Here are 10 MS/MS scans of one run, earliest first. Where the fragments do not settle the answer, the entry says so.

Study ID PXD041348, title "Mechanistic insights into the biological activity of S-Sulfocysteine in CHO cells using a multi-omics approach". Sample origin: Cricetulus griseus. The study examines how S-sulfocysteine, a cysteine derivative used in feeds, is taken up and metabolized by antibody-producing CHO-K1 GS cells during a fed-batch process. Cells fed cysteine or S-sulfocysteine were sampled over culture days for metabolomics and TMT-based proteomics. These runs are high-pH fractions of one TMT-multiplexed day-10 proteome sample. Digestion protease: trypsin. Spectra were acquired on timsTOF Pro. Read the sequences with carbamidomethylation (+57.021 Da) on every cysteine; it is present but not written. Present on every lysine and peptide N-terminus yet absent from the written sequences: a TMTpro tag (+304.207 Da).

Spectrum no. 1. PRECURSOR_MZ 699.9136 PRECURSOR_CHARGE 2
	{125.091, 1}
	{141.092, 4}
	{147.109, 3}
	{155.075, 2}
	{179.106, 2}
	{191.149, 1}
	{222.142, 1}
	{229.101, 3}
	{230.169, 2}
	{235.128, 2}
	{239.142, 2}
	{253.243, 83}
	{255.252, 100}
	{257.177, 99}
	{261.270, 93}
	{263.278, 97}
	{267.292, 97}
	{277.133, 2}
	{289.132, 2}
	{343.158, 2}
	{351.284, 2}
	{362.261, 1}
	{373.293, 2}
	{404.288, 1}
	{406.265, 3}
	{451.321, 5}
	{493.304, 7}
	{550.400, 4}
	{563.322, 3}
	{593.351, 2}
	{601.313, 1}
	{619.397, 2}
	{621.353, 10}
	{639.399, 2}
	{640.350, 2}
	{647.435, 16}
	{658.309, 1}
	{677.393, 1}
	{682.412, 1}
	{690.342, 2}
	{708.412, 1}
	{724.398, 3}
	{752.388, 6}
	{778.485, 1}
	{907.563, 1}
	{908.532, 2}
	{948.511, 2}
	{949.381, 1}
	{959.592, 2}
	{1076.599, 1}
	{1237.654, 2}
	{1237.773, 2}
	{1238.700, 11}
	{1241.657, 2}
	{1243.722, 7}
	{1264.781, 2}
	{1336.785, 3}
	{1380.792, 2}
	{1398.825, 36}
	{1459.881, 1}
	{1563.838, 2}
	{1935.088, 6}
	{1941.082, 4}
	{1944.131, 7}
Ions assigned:
m/z 451.321: y1
m/z 647.435: y3
m/z 778.485: y4
m/z 406.265: b1
m/z 493.304: b2
m/z 621.353: b3
m/z 752.388: b4
m/z 948.511: b6
m/z 593.351: a3
m/z 724.398: a4
m/z 1398.825: prec
Ranked matches: {"TSQMPVK": "90%"}
Calculated monoisotopic mass: 1397.8198 Da
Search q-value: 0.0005
Observed mass: 1397.813 Da

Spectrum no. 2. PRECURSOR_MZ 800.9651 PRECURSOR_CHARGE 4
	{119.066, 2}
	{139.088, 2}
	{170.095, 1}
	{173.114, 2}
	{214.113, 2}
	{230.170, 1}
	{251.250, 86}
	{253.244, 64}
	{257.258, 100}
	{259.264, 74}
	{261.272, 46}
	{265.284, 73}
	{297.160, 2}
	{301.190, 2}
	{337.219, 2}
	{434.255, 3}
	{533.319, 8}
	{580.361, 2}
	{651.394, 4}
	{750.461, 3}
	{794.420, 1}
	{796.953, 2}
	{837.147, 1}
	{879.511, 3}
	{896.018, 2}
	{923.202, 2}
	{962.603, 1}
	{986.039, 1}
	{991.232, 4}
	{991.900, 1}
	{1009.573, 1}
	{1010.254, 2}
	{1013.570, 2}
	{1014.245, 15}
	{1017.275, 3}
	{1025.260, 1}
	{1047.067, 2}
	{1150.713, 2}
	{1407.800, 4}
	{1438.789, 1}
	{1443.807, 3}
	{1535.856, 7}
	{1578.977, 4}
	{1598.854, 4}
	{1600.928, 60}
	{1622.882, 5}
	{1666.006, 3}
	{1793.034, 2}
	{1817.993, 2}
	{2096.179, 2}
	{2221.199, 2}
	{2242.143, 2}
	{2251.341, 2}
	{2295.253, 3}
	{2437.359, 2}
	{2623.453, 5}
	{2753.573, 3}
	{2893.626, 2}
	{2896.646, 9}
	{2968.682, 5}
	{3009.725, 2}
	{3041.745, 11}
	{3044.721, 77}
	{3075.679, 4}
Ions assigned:
m/z 580.361: y2
m/z 651.394: y3
m/z 750.461: y4
m/z 879.511: y5
m/z 1578.977: y9
m/z 1666.006: y10
m/z 923.202: y17+++
m/z 434.255: b1
m/z 533.319: b2
m/z 1407.800: b7
m/z 1535.856: b8
m/z 1622.882: b9
m/z 2251.341: b12
m/z 1600.928: prec++
Ranked matches: {"EVPSKEEQSPVKAEVAEK": "90%"}
Calculated monoisotopic mass: 3199.8446 Da
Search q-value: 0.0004
Observed mass: 3199.831 Da

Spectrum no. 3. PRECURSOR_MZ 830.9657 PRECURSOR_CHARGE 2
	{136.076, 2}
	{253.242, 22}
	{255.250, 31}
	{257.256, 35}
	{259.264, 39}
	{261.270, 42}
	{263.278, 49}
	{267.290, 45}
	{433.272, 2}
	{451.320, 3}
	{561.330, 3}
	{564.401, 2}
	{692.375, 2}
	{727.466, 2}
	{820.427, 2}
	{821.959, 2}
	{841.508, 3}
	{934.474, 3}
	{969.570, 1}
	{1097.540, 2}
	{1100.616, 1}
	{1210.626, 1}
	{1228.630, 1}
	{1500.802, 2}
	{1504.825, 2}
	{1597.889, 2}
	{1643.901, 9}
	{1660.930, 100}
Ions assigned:
m/z 451.320: y1
m/z 564.401: y2
m/z 727.466: y3
m/z 841.508: y4
m/z 969.570: y5
m/z 1100.616: y6
m/z 433.272: b1
m/z 561.330: b2
m/z 692.375: b3
m/z 820.427: b4
m/z 934.474: b5
m/z 1097.540: b6
m/z 1210.626: b7
m/z 821.959: prec-H2O++
m/z 1660.930: prec
m/z 136.076: imm. Y
Ranked matches: {"QQMQNYLK": "90%"}
Calculated monoisotopic mass: 1659.9264 Da
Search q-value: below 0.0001
Observed mass: 1659.917 Da

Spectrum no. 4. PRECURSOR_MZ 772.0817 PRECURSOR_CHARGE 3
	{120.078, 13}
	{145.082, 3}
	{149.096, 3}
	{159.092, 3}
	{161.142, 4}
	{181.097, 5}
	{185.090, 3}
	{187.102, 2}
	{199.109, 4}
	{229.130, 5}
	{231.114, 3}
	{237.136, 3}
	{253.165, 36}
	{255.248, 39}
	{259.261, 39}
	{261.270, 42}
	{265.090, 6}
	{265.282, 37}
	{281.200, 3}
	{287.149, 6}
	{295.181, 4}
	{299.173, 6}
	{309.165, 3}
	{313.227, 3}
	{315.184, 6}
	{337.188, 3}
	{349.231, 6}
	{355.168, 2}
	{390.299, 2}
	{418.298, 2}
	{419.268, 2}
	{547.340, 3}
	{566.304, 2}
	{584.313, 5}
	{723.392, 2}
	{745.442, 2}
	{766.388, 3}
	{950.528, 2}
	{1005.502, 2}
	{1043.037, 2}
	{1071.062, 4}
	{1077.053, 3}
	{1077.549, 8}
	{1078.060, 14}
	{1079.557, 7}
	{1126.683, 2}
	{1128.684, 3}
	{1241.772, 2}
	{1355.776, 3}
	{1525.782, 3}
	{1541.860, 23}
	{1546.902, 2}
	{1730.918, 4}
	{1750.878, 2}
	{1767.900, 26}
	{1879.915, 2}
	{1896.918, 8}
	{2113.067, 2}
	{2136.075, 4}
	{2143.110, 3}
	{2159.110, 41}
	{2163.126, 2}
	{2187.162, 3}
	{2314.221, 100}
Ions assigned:
m/z 584.313: y6
m/z 1767.900: y16
m/z 1896.918: y17
m/z 418.298: b1
m/z 547.340: b2
m/z 1730.918: b12
m/z 229.130: y2-NH3
m/z 566.304: y6-H2O
m/z 723.392: y7-NH3
m/z 1750.878: y16-NH3
m/z 1879.915: y17-NH3
m/z 390.299: a1
m/z 2314.221: prec
Ranked matches: {"IEPEPFGNCLLRPGSPAR": "60%", "another sequence or form": "40%"}
Observed mass: 2313.223 Da

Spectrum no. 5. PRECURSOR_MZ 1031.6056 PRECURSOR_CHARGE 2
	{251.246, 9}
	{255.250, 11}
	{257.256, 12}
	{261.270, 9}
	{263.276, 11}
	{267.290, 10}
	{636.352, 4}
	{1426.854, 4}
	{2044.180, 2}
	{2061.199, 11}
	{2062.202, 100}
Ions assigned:
m/z 1426.854: y11
m/z 636.352: b3
m/z 2062.202: prec
Ranked matches: {"TETPPPLASLNVSK": "60%", "another sequence or form": "40%"}
Observed mass: 2061.197 Da

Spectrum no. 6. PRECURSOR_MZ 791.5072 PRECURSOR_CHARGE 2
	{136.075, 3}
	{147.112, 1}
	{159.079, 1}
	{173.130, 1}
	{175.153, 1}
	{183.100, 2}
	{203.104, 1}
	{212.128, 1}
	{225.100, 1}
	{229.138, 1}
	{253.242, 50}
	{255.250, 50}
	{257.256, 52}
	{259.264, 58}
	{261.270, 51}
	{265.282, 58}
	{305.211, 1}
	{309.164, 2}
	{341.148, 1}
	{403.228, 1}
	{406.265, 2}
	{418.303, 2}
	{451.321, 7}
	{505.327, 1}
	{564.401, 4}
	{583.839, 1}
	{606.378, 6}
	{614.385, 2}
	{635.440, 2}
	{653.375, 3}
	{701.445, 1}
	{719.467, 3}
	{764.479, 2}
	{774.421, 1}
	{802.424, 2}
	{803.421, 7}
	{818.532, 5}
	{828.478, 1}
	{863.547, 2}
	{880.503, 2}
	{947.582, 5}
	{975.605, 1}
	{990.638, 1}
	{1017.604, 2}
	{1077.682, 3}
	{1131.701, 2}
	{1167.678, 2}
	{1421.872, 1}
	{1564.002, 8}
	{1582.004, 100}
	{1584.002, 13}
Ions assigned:
m/z 451.321: y1
m/z 564.401: y2
m/z 635.440: y3
m/z 764.479: y4
m/z 863.547: y5
m/z 1077.682: y7
m/z 406.265: b1
m/z 505.327: b2
m/z 606.378: b3
m/z 719.467: b4
m/z 818.532: b5
m/z 947.582: b6
m/z 1131.701: b8
m/z 701.445: b4-H2O
m/z 1582.004: prec
Ranked matches: {"TVTLVEAIK": "90%"}
Calculated monoisotopic mass: 1580.9998 Da
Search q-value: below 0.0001
Observed mass: 1581.000 Da

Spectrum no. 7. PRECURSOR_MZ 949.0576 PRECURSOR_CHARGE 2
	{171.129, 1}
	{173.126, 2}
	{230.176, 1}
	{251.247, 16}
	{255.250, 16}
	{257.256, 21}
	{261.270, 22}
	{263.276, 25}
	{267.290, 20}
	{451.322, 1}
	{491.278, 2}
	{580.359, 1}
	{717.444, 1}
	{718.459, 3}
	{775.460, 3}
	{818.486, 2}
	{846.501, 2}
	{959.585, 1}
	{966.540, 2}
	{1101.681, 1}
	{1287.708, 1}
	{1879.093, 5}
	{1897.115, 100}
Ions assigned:
m/z 451.322: y1
m/z 580.359: y2
m/z 966.540: y6
m/z 491.278: b2
m/z 717.444: b4
m/z 818.486: b5
m/z 1101.681: b8
m/z 1897.115: prec
Ranked matches: {"ADLLTLGLSEEK": "90%"}
Calculated monoisotopic mass: 1896.1065 Da
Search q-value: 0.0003
Observed mass: 1896.101 Da

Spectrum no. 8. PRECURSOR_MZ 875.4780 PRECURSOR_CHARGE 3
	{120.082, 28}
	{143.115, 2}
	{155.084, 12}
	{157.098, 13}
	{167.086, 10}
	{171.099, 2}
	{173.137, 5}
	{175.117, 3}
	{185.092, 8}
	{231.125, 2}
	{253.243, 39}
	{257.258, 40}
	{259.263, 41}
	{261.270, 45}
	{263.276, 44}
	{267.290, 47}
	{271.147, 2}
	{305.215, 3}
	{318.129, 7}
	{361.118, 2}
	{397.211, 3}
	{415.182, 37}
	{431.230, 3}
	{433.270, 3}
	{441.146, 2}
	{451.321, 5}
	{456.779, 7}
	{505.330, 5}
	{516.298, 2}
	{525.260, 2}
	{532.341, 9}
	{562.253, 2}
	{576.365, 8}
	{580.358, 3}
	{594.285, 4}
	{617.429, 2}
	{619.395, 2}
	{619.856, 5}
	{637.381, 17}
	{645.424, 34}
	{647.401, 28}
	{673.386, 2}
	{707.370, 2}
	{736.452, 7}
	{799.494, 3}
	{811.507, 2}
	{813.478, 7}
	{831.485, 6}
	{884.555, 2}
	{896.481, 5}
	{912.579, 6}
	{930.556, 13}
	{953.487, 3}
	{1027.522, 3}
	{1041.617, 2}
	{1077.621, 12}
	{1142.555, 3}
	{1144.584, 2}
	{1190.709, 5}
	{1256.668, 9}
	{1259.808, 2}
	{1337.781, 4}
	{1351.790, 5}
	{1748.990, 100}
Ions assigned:
m/z 451.321: y1
m/z 580.358: y2
m/z 637.381: y3
m/z 736.452: y4
m/z 896.481: y5
m/z 1027.522: y6
m/z 1142.555: y7
m/z 433.270: b1
m/z 532.341: b2
m/z 645.424: b3
m/z 799.494: b5
m/z 912.579: b6
m/z 1041.617: b7
m/z 1351.790: b10-H2O
m/z 617.429: a3
m/z 305.215: cleaved tag
Ranked matches: {"QVIPGLEQSLLDMCVGEK": "90%"}
Calculated monoisotopic mass: 2623.4210 Da
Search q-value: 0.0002
Protein match: peptidylprolyl isomerase (Fkbp11, A0A9J7FAH4)
Observed mass: 2623.412 Da

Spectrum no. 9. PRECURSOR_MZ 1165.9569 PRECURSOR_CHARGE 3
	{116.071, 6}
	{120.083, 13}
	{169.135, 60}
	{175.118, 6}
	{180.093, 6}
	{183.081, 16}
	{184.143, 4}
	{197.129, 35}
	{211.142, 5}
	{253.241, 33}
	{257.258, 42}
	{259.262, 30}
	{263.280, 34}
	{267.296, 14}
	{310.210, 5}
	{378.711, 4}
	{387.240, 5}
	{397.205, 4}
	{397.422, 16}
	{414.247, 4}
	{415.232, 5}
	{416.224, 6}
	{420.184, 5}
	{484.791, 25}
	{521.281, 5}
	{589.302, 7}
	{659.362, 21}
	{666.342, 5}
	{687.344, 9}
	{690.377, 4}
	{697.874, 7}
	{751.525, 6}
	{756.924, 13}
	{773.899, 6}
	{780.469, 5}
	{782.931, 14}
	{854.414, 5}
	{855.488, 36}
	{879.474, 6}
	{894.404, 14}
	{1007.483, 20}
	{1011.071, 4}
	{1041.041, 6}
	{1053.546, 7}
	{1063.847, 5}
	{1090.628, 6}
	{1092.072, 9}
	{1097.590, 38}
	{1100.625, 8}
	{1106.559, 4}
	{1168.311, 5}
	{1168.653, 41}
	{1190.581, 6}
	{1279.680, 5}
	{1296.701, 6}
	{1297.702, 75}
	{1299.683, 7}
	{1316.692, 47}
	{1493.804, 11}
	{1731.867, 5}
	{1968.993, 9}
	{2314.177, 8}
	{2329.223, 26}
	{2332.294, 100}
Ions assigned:
m/z 175.118: y1
m/z 521.281: y4
m/z 894.404: y8
m/z 1007.483: y9
m/z 1106.559: y10
m/z 1316.692: y12
m/z 756.924: y14++
m/z 659.362: b4
m/z 855.488: b6
m/z 1168.653: b9
m/z 1297.702: b10
m/z 1493.804: b12
m/z 1299.683: y12-NH3
m/z 1279.680: b10-H2O
m/z 310.210: internal-PVL
m/z 397.205: internal-AEPV
m/z 415.232: internal-PVAF
m/z 420.184: internal-FGSQ
m/z 120.083: imm. F
Ranked matches: {"AAPDPVLEAEPVAFGSQPVPLVLDNGSFQAR": "90%"}
Calculated monoisotopic mass: 3494.8370 Da
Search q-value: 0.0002
Protein match: Actin-related protein 5 (Actr5, A0A9J7G601)
Observed mass: 3494.849 Da

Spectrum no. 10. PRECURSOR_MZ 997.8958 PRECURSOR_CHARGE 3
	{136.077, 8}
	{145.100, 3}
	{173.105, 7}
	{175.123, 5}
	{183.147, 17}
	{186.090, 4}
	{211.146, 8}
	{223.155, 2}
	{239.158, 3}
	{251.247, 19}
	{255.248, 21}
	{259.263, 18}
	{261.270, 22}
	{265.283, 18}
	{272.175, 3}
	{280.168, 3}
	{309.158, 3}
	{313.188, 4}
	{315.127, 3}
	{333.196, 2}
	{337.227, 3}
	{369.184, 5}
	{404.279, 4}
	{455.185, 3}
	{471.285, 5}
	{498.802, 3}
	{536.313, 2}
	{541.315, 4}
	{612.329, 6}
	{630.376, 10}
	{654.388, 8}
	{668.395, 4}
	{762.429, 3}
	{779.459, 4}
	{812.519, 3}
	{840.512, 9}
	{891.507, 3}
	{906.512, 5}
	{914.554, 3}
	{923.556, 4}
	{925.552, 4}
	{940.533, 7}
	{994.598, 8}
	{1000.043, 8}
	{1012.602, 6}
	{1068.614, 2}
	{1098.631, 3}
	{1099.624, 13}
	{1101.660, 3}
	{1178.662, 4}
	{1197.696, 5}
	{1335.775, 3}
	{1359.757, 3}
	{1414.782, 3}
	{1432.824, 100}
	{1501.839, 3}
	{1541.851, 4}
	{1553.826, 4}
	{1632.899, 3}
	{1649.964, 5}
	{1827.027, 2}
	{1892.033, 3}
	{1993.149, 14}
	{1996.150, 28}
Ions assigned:
m/z 272.175: y2
m/z 654.388: y6
m/z 925.552: y9
m/z 498.802: y10++
m/z 1335.775: y13
m/z 668.395: y13++
m/z 1432.824: y14
m/z 404.279: b1
m/z 630.376: b3
m/z 840.512: b5
m/z 1012.602: b7
m/z 1099.624: b8
m/z 1414.782: y14-H2O
m/z 923.556: b6-H2O
m/z 994.598: b7-H2O
m/z 1178.662: b9-H2O
m/z 1541.851: b12-H2O
m/z 812.519: a5
m/z 136.077: imm. Y
Ranked matches: {"VPEPLTASPLSYPPLEATGLPSVVPR": "90%"}
Calculated monoisotopic mass: 2990.6653 Da
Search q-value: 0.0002
Observed mass: 2990.666 Da